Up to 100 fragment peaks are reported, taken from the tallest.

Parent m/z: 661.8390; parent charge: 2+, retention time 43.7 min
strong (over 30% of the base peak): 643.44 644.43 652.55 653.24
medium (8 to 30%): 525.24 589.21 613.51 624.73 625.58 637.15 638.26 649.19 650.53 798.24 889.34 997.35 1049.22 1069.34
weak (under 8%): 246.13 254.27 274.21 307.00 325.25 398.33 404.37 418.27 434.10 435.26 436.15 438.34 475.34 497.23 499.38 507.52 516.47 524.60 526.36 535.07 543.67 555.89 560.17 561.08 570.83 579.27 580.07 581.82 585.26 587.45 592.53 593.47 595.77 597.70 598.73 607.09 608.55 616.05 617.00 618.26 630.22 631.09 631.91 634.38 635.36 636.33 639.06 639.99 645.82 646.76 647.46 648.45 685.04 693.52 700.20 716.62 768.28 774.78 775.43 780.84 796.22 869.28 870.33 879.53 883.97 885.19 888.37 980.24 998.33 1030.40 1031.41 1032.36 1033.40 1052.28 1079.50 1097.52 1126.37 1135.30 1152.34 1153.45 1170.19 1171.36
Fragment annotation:
ion	m/z
y3	325.25
b3	434.10
b3 isotope	435.26
y5	525.24
y5 isotope	526.36
y6	638.26
y6 isotope	639.06
parent-18^2+	652.55
b5	685.04
y7	775.43
b6	798.24
b7	885.19
y8	889.34
b8-18	980.24
b9-17	1052.28
b9	1069.34
b10-17	1153.45
Top hit: C[+57.0215]IC[+57.0215]NHLSLATK[+6.0201] (prob. 0.99)
PTMs: carbamidomethylation on C1, carbamidomethylation on C3 and a heavy SILAC label on K11
Elemental formula: C48[13C]6H93N17O17S2
Theoretical neutral mass: 1321.6578 Da
Mass error: +4.3 ppm
From protein: Secernin-1 (Scrn1, Q9CZC8)
Residues: 186-196
Protein's organism: Mus musculus

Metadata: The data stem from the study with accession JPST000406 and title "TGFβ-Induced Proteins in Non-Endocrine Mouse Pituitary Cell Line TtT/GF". Organism: Mus musculus. Sample details: strain: TtT/GF; material: cultured cells; silac mix: vehicle (light) and SB431542 TGFβ receptor I inhibitor (heavy); fraction: fraction 19. Digestion was done with trypsin. The experiment used LTQ Orbitrap as its mass spectrometer. MS2 resolution: low (0.5 m/z tolerance).